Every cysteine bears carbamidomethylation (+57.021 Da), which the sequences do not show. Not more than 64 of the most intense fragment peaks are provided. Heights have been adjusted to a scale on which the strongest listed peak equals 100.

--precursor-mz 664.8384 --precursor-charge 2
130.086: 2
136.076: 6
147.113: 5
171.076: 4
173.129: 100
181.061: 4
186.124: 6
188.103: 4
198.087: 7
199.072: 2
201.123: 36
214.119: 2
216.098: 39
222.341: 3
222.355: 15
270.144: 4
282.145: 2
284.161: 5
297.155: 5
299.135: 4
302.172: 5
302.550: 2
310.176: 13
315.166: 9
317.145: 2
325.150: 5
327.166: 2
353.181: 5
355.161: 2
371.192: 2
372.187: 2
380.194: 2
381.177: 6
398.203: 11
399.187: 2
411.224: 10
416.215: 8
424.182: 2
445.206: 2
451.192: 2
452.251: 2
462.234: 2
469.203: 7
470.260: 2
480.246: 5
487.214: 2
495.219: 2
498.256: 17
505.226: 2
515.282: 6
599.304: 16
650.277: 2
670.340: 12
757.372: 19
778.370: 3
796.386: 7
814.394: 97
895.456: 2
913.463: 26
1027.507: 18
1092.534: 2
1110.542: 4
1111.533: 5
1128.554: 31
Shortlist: {"TVTNVGSATSTYK": "secure"}
Mods: none
Molecular formula: C56H93N15O22
Mass error: +0.2 ppm
Share of listed intensity explained: 86%
Bonds covered: 11 of 12
From protein: Cucumisin (KK1_046791, A0A151QQD5)
Location: 647-659
Organism: Cajanus cajan
Observed mass: 1327.662 Da
Order not shown by the fragments: T1-V2
Labelled peaks: 130.086 y1-NH3, 136.076 immonium Y, 147.113 y1, 173.129 a2, 186.124 int. NV-CO, 188.103 int. TN-CO, 198.087 int. TN-H2O, 201.123 b2, 214.119 int. NV, 216.098 int. TN, 284.161 b3-H2O, 297.155 int. VTN-H2O, 302.172 b3, 310.176 y2, 315.166 int. VTN, 317.145 int. GSAT, 372.187 int. TNVG, 398.203 b4-H2O, 399.187 b4-NH3, 411.224 y3, 416.215 b4, 480.246 y4-H2O, 498.256 y4, 515.282 b5, 599.304 y5, 670.340 y6, 757.372 y7, 796.386 y8-H2O, 814.394 y8, 895.456 y9-H2O, 913.463 y9, 1027.507 y10, 1110.542 y11-H2O, 1111.533 y11-NH3, 1128.554 y11

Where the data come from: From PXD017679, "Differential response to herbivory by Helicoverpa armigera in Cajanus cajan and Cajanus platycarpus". Species of origin: Cajanus cajan. Sample conditions: material: leaf. Proteolytic enzyme: trypsin. Spectra were acquired on Q Exactive HF.